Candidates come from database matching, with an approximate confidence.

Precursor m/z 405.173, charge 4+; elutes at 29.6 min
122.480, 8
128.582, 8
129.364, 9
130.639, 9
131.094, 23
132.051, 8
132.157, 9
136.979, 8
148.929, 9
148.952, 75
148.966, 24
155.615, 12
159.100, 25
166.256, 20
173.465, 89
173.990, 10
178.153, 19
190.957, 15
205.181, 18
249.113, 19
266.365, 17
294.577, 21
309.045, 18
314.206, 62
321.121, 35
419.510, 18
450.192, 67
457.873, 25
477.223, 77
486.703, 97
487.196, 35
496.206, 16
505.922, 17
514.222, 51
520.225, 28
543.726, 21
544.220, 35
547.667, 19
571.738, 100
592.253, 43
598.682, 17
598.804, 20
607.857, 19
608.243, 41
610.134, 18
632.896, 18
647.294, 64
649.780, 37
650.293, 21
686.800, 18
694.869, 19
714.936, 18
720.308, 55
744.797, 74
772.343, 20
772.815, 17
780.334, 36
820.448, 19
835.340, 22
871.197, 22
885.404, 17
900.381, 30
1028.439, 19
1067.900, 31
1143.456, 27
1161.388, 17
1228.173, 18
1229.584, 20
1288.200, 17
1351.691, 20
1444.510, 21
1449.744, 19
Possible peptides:
#1 DMGRDQDHNEC[+57.0215]IK, 0.99
Explained intensity: 43%
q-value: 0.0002
Protein: Voltage-dependent L-type calcium channel subunit beta-2 (Cacnb2, Q8CC27)
Residues: 606-618
Protein's organism: Mus musculus
Measured neutral mass: 1616.663 Da
Order not shown by the fragments: M2-G3, C11-I12
Peaks accounted for:
z9++	571.74
c8++	486.70
c4+	477.22
c12++	744.80
z7++	450.19
z5+	647.29
c6+	720.31
z8++	514.22
c5+	592.25
c10++	608.24
z10++	649.78
c3+	321.12
z7+H+	900.38
z1+	131.09
c7+	835.34
c9++	543.73
z8+H+	1028.44
z12+++	496.21

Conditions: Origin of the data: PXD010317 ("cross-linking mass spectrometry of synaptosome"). The biological material was derived from Mus musculus. Sample details: run type: fraction series; strain: C57BL/6; material: hippocampus; extract: synaptosome fraction; treatment: DSSO cross-linking; fraction: SCX fraction 18. Proteins were subjected to digestion with trypsin. Instrument: LTQ Orbitrap Elite; fragmentation: ETD.